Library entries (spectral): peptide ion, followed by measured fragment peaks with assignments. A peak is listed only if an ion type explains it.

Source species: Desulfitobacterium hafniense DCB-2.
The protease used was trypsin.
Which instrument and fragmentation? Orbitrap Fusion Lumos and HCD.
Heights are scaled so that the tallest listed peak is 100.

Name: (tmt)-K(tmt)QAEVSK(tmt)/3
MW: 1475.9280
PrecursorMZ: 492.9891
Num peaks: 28
230.173 100 whole tag
294.222 21 b1++
329.150 2 internal QAE
358.252 32 b2++
376.281 20 y1+
393.772 23 b3++
458.294 66 b4++
463.315 47 y2+
486.987 5 p-H2O+++
487.319 11 p-NH3+++
507.829 14 b5++
551.346 8 b6++
559.442 2 a1+
562.385 26 y3+
587.437 7 b1+
673.419 3 y4-H2O+
691.430 15 y4+
715.498 3 b2+
762.467 15 y5+
786.536 3 b3+
872.517 2 y6-H2O+
873.505 4 y6-NH3+
887.586 3 a4+
890.528 12 y6+
915.580 11 b4+
986.656 2 a5+
1014.651 4 b5+
1101.684 2 b6+
Certainty: confident, 99%

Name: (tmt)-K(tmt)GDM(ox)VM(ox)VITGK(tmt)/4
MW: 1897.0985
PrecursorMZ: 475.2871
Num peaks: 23
187.146 1 internal IT-CO
215.141 2 internal IT
219.118 3 internal M(ox)V-CO
230.172 14 whole tag
247.113 1 internal M(ox)V
267.679 1 y3++
322.732 1 b2++
376.280 13 y1+
380.246 60 b3++
433.302 41 y2+
453.765 62 b4++
503.299 60 b5++
516.340 3 y3-H2O+
534.351 100 y3+
576.818 29 b6++
626.353 5 b7++
629.426 3 y4-H2O+
647.436 13 y4+
746.505 5 y5+
759.484 3 b3+
842.522 1 b4-CH4SO+
941.591 1 b5-CH4SO+
1005.589 1 b5+
Certainty: confident, 99%

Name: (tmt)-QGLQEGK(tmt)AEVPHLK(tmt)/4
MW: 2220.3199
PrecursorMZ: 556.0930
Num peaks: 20
101.072 5 immonium Q
102.056 7 immonium E
110.072 100 immonium H
230.172 92 whole tag
313.716 15 y3++
358.232 6 b1+
362.243 13 y4++
376.279 59 y1+
415.255 7 b2+
489.364 52 y2+
500.344 5 a3+
528.338 13 b3+
600.364 8 b7++
615.370 7 internal EGK(tmt)A
626.423 15 y3+
635.884 8 b8++
656.398 7 b4+
700.406 58 b9++
723.476 23 y4+
749.941 19 b10++
Certainty: confident, 99%

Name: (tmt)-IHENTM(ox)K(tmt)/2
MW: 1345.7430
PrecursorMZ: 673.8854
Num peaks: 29
110.072 8 immonium H
230.173 64 whole tag
315.263 24 a1+
343.258 26 b1+
363.145 3 internal HEN-H2O
376.280 11 y1+
381.156 2 internal HEN
452.324 10 a2+
459.318 11 y2-CH4SO+
470.762 8 y6-CH4SO++
480.319 16 b2+
482.205 1 internal HENT
502.761 2 y6++
560.367 9 y3-CH4SO+
581.368 7 a3+
609.363 18 b3+
624.366 1 y3+
641.887 100 p-CH4SO++
695.412 3 a4+
723.407 9 b4+
738.410 2 y4+
796.460 7 a5+
803.455 19 y5-CH4SO+
806.445 2 b5-H2O+
824.455 5 b5+
867.454 2 y5+
907.494 3 b6-CH4SO+
940.515 30 y6-CH4SO+
1004.514 3 y6+
Certainty: confident, 99%

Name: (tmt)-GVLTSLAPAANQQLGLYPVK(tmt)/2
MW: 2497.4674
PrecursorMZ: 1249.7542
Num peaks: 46
101.072 2 immonium Q
136.077 2 immonium Y
141.103 2 internal AP-CO
169.099 5 internal AP
230.172 35 whole tag
240.137 6 internal APA
243.111 5 internal NQ
257.128 4 internal QQ
284.199 4 internal LGL
287.194 17 b1+
354.181 12 internal PAAN
358.269 27 a2+
371.171 4 internal NQQ
376.280 45 y1+
386.264 38 b2+
471.354 8 a3+
475.349 7 y2+
482.240 12 internal PAANQ
499.349 30 b3+
572.403 100 y3+
582.387 8 b4-H2O+
600.398 31 b4+
610.300 7 internal PAANQQ
659.436 13 a5+
669.420 27 b5-H2O+
687.431 62 b5+
717.453 3 y4-H2O+
735.467 35 y4+
772.521 25 a6+
782.505 21 b6-H2O+
800.516 60 b6+
843.558 8 a7+
848.553 4 y5+
853.543 4 b7-H2O+
871.553 92 b7+
905.575 23 y6+
1018.660 11 y7+
1039.646 13 b9+
1110.683 9 b10+
1129.692 3 y8-NH3+
1146.721 3 y8+
1224.725 9 b11+
1257.745 3 y9-NH3+
1352.785 4 b12+
1388.812 3 y10+
1627.949 5 y13+
Certainty: confident, 99%